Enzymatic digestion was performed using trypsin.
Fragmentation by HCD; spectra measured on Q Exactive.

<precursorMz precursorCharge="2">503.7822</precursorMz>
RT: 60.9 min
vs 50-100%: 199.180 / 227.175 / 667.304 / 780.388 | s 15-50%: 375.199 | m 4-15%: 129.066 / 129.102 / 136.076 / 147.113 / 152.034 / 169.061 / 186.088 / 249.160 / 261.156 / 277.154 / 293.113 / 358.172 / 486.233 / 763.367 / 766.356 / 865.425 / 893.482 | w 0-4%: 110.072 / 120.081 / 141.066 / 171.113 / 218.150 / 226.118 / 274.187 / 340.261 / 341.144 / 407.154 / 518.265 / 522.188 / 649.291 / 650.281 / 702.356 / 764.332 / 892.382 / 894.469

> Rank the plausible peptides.
LLIYENNK, secure

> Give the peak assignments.
129.102 y1-H2O, 136.076 immonium Y, 147.113 y1, 199.180 a2, 227.175 b2, 249.160 IY-CO internal, 261.156 y2, 277.154 IY internal, 293.113 YE internal, 340.261 b3, 358.172 y3-NH3, 375.199 y3, 407.154 YEN internal, 486.233 y4-H2O, 649.291 y5-H2O, 650.281 y5-NH3, 667.304 y5, 763.367 y6-NH3, 780.388 y6

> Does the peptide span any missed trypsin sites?
None present.